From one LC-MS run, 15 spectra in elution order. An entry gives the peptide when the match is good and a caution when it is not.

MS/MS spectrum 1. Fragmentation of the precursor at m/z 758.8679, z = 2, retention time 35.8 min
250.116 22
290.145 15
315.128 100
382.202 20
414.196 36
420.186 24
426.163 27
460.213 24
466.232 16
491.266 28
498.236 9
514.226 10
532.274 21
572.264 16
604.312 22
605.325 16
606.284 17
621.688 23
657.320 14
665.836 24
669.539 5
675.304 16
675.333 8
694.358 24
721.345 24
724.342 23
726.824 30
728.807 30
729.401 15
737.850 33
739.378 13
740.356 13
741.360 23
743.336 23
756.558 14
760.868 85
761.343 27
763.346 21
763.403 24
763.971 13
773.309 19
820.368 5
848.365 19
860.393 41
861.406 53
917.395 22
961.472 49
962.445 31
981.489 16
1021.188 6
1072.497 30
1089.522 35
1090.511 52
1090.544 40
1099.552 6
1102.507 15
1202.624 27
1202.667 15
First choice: ADQIQTVNN[+0.9840]IEDR
Confidence in the match: 0.70
Also possible: ADQIQTVN[+0.9840]NIEDR - 0.30
Same sequence; the site is what is uncertain.
Ion assignments for the first candidate:
m/z 290.145: y2+
m/z 315.128: b3+
m/z 532.274: y4+
m/z 657.320: b6+
m/z 665.836: y11++
m/z 743.336: y6-H2O+
m/z 761.343: y6+
m/z 961.472: y8+
m/z 1072.497: y9-NH3+
m/z 1089.522: y9+
m/z 1202.624: y10+

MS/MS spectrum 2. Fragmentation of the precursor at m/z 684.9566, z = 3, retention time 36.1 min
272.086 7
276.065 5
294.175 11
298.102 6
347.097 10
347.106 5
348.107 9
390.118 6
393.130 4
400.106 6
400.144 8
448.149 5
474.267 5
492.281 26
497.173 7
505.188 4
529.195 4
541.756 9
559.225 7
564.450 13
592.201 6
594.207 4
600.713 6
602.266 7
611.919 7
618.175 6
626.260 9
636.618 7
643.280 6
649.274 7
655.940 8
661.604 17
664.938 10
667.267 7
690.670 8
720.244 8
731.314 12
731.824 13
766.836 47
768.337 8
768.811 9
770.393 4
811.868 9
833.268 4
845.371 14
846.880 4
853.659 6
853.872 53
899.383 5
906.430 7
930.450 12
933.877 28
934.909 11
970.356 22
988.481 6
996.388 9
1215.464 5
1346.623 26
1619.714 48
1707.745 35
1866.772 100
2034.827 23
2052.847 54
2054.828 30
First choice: ADC[+57.0215]SSADGSSAGGHWN[+0.9840]PTFK
Confidence in the match: 0.85
Also possible: none
Matched intensity: 44%; Cleavages seen: 8 of 19; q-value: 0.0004
Ion assignments:
m/z 276.065: int DC[+57.0215]
m/z 347.106: b3+
m/z 474.267: y4-H2O+
m/z 492.281: y4+
m/z 592.201: b6+
m/z 731.314: y14++
m/z 766.836: y15++
m/z 833.268: b9-H2O+
m/z 845.371: y17-NH3++
m/z 853.872: y17++
m/z 930.450: y7+
m/z 933.877: y18++
m/z 1346.623: y13+
m/z 1619.714: y16+
m/z 1866.772: y18+

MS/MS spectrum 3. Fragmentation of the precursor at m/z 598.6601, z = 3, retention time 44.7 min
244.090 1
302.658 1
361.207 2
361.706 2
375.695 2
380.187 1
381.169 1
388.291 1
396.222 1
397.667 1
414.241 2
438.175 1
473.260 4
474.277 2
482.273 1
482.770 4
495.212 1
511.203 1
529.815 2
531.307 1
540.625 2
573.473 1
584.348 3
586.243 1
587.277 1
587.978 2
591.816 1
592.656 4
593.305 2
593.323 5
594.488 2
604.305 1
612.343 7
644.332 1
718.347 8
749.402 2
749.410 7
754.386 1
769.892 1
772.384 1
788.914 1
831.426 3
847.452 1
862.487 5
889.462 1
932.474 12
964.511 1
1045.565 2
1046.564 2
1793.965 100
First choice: RVGEGIHLTLNENSVR
Confidence in the match: 0.90
Also possible: none
Matched intensity: 75%; Cleavages seen: 7 of 15; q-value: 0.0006
Ion assignments:
m/z 244.090: int GEG
m/z 302.658: y5++
m/z 473.260: b9-H2O++
m/z 482.273: b9++
m/z 529.815: b10-H2O++
m/z 584.348: a6+
m/z 587.277: y5-NH3+
m/z 591.816: y10++
m/z 592.656: prec-H2O+++
m/z 604.305: y5+
m/z 612.343: b6+
m/z 718.347: y6+
m/z 749.402: b7+
m/z 769.892: y14++
m/z 831.426: y7+
m/z 862.487: b8+
m/z 932.474: y8+
m/z 1045.565: y9+
m/z 1046.564: y9+ isotope
m/z 1793.965: prec+

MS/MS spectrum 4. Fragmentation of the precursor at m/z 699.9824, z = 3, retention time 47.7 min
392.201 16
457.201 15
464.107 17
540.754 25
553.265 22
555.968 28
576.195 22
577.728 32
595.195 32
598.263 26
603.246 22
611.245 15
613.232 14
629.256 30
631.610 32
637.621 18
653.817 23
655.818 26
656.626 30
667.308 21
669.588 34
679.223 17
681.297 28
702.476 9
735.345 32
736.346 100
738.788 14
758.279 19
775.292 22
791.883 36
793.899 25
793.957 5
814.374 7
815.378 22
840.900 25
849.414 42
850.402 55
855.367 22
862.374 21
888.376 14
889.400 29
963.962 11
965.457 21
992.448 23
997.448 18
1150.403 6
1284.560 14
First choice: DGNNN[+0.9840]LYINHQFNYENK
Confidence in the match: 0.65
Also possible: DGN[+0.9840]NNLYINHQFNYENK - 0.10; DGNN[+0.9840]NLYINHQFNYENK - 0.10
Same sequence; the site is what is uncertain.
Ion assignments for the first candidate:
m/z 553.265: y4+
m/z 611.245: b6-H2O+
m/z 629.256: b6+
m/z 653.817: y10++
m/z 667.308: y5+
m/z 735.345: y11++
m/z 775.292: b7-NH3+
m/z 791.883: y12++
m/z 814.374: y6+
m/z 840.900: y13-NH3++
m/z 849.414: y13++
m/z 888.376: b8-NH3+
m/z 1284.560: b11+

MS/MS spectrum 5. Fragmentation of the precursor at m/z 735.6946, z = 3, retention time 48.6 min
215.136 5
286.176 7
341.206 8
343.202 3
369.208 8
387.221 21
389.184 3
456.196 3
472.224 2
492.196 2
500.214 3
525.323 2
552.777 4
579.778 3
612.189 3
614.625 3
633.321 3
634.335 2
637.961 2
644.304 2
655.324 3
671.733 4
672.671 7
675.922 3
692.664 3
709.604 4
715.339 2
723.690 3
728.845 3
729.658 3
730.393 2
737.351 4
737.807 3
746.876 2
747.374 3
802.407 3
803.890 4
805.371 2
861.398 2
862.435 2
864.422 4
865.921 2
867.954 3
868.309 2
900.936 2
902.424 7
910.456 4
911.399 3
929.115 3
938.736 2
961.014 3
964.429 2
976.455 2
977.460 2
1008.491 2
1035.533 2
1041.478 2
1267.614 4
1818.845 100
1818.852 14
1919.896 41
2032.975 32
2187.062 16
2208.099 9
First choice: no reliable match

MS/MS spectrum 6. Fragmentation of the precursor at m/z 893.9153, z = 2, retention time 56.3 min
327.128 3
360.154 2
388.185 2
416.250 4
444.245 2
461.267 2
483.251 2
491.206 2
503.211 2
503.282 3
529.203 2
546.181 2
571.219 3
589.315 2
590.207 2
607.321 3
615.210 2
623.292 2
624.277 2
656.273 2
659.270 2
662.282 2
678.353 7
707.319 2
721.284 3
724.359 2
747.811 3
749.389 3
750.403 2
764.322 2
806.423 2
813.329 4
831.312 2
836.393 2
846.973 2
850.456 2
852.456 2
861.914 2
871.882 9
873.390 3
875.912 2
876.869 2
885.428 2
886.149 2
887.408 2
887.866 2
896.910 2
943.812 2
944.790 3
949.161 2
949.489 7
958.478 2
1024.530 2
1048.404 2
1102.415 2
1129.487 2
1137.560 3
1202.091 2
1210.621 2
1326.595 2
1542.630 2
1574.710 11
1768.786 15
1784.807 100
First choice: GTQTDFDGN[+0.9840]FSISTAPK
Confidence in the match: 0.50
Also possible: GTQTDFDGNFSISTAPK picked at isotope +1 - 0.20
The 1 Da shift has two readings: isotope or deamidation.
Ion assignments for the first candidate:
m/z 388.185: b4+
m/z 416.250: y4+
m/z 483.251: y9++
m/z 503.211: b5+
m/z 503.282: y5+
m/z 850.456: y8+

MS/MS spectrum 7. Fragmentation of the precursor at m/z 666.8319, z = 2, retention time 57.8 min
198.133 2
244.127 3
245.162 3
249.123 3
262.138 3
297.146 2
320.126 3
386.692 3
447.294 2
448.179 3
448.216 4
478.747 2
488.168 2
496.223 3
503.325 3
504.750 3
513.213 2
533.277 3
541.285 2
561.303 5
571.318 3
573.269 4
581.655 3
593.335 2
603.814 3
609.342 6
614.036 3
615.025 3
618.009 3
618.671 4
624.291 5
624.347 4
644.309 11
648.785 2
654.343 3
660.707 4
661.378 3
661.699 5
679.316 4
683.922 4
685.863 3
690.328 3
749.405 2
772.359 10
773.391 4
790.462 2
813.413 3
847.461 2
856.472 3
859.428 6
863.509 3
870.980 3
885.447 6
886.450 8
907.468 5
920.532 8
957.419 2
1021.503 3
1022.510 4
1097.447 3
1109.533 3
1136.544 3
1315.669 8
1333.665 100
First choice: LMDNVAQLWDK
Confidence in the match: 0.40
Also possible: none
Ion assignments:
m/z 244.127: y2-H2O+
m/z 262.138: y2+
m/z 448.216: y3+
m/z 478.747: y8-NH3++
m/z 561.303: y4+
m/z 573.269: b5+
m/z 644.309: b6+
m/z 772.359: b7+
m/z 885.447: b8+

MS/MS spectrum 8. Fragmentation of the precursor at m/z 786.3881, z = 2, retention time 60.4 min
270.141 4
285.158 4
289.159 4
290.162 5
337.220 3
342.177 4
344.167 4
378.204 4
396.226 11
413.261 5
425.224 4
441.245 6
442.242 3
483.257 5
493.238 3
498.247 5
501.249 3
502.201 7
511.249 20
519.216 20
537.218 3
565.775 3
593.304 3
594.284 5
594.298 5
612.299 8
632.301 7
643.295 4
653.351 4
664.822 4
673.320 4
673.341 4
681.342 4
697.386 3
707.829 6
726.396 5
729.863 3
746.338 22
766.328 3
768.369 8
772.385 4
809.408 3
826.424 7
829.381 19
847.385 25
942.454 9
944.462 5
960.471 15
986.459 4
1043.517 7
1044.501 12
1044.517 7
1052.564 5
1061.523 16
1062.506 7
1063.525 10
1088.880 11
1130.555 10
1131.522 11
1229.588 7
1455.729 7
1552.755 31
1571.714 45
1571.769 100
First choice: unidentified

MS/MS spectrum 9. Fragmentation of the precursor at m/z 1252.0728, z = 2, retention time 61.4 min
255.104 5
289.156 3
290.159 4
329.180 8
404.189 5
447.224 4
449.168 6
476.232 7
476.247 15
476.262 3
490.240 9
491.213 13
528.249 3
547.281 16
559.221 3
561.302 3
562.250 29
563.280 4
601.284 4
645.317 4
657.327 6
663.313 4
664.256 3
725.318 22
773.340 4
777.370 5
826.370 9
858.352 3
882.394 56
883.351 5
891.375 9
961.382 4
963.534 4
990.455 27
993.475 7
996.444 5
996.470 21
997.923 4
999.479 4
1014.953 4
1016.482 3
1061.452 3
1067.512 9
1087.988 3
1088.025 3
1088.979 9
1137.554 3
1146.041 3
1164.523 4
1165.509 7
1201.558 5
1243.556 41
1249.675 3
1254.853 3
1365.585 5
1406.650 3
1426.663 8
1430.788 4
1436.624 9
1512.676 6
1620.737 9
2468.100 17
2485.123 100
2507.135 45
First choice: TNIFADDNVSSSNAALGTYASN[+0.9840]NR
Confidence in the match: 0.65
Also possible: TNIFADDNVSSSNAALGTYASNNR[+0.9840] - 0.20; TNIFADDNVSSSNAALGTYASNN[+0.9840]R - 0.15
Same sequence; the site is what is uncertain.
Ion assignments for the first candidate:
m/z 289.156: y2+
m/z 329.180: b3+
m/z 404.189: y3+
m/z 447.224: int IFAD
m/z 476.247: b4+
m/z 491.213: y4+
m/z 547.281: b5+
m/z 562.250: y5+
m/z 725.318: y6+
m/z 826.370: y7+
m/z 891.375: b8+
m/z 990.455: b9+
m/z 996.470: y9+
m/z 1067.512: y10+
m/z 1087.988: y21++
m/z 1164.523: b11+
m/z 1201.558: y23++
m/z 1243.556: prec-NH3++
m/z 1365.585: b13+
m/z 1426.663: y14+
m/z 1436.624: b14+
m/z 1620.737: b16+

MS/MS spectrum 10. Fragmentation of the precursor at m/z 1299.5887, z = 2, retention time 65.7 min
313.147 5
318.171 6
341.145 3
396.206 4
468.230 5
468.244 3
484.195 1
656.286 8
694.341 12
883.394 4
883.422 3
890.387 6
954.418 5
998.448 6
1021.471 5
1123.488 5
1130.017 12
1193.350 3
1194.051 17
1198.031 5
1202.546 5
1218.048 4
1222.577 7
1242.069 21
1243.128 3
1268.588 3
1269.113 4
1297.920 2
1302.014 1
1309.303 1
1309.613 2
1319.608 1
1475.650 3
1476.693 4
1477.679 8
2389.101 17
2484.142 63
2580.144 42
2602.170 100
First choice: DPGATDVNLDGFSSVYEHPEYSAK
Confidence in the match: 0.99
Also possible: none
Matched intensity: 21%; Cleavages seen: 12 of 23; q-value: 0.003
Ion assignments:
m/z 341.145: b4+
m/z 468.244: y4+
m/z 656.286: b7+
m/z 694.341: y6+
m/z 883.422: b9+
m/z 998.448: b10+
m/z 1021.471: y18++
m/z 1123.488: y9+
m/z 1202.546: b12+
m/z 1222.577: y10+
m/z 1242.069: y23++
m/z 1309.613: y11+
m/z 1475.650: b15+

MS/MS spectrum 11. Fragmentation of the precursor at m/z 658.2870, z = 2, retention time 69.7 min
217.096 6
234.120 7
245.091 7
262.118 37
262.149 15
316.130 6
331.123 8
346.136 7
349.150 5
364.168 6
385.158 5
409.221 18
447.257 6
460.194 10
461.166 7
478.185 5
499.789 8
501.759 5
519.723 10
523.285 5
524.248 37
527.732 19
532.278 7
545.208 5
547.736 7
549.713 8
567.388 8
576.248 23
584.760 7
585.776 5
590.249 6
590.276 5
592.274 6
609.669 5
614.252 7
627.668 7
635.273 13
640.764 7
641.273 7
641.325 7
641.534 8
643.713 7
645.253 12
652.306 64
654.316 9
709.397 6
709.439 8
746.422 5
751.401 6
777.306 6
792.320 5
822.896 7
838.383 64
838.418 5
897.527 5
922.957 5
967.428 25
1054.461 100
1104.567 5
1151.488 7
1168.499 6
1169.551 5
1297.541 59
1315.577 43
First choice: FNSEWQDFSR
Confidence in the match: 0.99
Also possible: none
Matched intensity: 62%; Cleavages seen: 8 of 9; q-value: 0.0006
Ion assignments:
m/z 234.120: a2+
m/z 245.091: b2-NH3+
m/z 262.118: b2+
m/z 262.149: y2+
m/z 316.130: int EW
m/z 331.123: int NSE
m/z 349.150: b3+
m/z 409.221: y3+
m/z 461.166: b4-NH3+
m/z 478.185: b4+
m/z 524.248: y4+
m/z 527.732: y8++
m/z 576.248: y9-NH3++
m/z 584.760: y9++
m/z 635.273: y5-NH3+
m/z 652.306: y5+
m/z 792.320: b6+
m/z 838.383: y6+
m/z 967.428: y7+
m/z 1054.461: y8+
m/z 1151.488: y9-NH3+
m/z 1168.499: y9+
m/z 1315.577: prec+

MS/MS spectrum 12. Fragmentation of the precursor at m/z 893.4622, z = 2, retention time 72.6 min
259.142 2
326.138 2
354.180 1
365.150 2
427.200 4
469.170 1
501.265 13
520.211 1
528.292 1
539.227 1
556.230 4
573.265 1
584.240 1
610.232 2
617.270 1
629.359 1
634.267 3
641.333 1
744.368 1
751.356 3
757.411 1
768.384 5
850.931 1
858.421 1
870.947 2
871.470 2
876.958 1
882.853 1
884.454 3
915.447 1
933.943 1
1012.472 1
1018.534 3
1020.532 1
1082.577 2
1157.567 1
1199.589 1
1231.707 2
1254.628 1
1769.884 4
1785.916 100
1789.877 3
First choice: PNNTELVFNQKPEQK
Confidence in the match: 0.99
Also possible: none
Matched intensity: 76%; Cleavages seen: 7 of 14; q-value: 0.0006
Ion assignments:
m/z 427.200: b4+
m/z 501.265: y4+
m/z 556.230: b5+
m/z 629.359: y5+
m/z 751.356: b7-NH3+
m/z 757.411: y6+
m/z 768.384: b7+
m/z 871.470: y7+
m/z 884.454: prec-H2O++
m/z 915.447: b8+
m/z 1012.472: b9-NH3+
m/z 1018.534: y8+
m/z 1157.567: b10+
m/z 1785.916: prec+

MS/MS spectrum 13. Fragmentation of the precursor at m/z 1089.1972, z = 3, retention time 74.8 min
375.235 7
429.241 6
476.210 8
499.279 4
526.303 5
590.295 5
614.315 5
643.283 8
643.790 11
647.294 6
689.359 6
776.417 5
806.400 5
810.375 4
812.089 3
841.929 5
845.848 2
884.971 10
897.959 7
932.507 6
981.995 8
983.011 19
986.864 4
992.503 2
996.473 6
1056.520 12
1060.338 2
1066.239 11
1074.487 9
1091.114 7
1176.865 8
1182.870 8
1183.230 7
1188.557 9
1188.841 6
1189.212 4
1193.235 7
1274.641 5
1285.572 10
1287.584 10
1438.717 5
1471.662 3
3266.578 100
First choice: VRGTYAQVGNDIYPFISVPTNYYPN[+0.9840]GSGSK
Confidence in the match: 0.50
Also possible: none
Ion assignments:
m/z 429.241: b8-H2O++
m/z 643.283: y12++
m/z 643.790: y12++ isotope
m/z 647.294: y7+
m/z 776.417: b7+
m/z 810.375: y8+
m/z 897.959: b16++
m/z 932.507: b9+
m/z 981.995: b18-H2O++
m/z 996.473: y18++
m/z 1274.641: b12+
m/z 1285.572: y12+
m/z 1471.662: y14+

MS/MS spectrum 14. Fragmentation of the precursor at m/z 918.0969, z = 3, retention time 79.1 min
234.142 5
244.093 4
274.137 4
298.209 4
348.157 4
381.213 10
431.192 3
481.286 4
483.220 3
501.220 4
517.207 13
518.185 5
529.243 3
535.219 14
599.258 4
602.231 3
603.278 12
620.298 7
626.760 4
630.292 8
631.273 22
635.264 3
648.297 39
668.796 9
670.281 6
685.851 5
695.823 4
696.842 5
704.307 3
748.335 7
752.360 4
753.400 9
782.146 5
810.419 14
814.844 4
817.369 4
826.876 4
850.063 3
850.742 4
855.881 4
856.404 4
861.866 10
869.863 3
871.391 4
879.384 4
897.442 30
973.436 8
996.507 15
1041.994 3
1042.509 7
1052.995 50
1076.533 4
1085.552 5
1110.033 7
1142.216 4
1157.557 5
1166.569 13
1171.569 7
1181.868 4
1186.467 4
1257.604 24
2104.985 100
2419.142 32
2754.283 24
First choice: DAFSNLPADDNSLISSSVSGSWVFSK plus a sodium ion in place of a proton (+21.982 Da), site not determined
Confidence in the match: 0.40
Also possible: none
Ion assignments:
m/z 234.142: y2+
m/z 274.137: int SSV
m/z 381.213: y3+
m/z 517.207: b5-H2O+
m/z 518.185: b5-NH3+
m/z 535.219: b5+
m/z 620.298: y12-H2O++
m/z 630.292: b6-H2O+
m/z 631.273: b6-NH3+
m/z 648.297: b6+
m/z 685.851: y13++
m/z 753.400: y6+
m/z 810.419: y7+
m/z 897.442: y8+
m/z 996.507: y9+
m/z 1052.995: y20++
m/z 1157.557: y22-H2O++
m/z 1166.569: y22++
m/z 1257.604: y12+
m/z 2104.985: y20+
m/z 2419.142: y23+

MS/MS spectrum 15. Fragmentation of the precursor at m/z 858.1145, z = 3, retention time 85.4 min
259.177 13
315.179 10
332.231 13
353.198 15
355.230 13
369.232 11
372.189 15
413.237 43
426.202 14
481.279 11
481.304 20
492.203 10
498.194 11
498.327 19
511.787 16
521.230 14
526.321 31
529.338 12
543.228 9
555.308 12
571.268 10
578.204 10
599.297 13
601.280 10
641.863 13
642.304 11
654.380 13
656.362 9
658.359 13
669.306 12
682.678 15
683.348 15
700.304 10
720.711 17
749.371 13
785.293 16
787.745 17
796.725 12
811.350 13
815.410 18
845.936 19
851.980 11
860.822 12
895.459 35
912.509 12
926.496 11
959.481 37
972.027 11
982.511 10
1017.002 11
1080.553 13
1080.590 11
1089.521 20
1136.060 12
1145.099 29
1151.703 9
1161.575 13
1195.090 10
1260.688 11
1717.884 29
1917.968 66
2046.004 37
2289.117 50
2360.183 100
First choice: VIAELQEAADLMLAADDKNVTVNK picked at isotope +1
Confidence in the match: 0.35
Also possible: VIAELQ[+0.9840]EAADLMLAADDKNVTVNK - 0.05
The 1 Da shift has two readings: isotope or deamidation.
Ion assignments for the first candidate:
m/z 413.237: b4+
m/z 498.327: a5+
m/z 526.321: b5+
m/z 654.380: b6+
m/z 656.362: y6-H2O+
m/z 815.410: y15-NH3++
m/z 959.481: y18++
m/z 1136.060: y21-NH3++
m/z 1717.884: y16+
m/z 1917.968: y18+
m/z 2046.004: y19+

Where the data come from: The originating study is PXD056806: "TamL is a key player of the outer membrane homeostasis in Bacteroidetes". Sampled organism(s): Flavobacterium johnsoniae. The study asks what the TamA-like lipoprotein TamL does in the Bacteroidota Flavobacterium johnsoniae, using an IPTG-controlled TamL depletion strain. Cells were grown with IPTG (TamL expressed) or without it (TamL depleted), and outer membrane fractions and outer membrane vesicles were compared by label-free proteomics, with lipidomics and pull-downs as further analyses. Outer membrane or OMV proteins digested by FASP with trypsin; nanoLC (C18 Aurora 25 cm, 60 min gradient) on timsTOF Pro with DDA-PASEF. Sample details: medium: CYE medium. The peptides result from digestion with trypsin. The mass spectrometer used for acquisition was timsTOF Pro.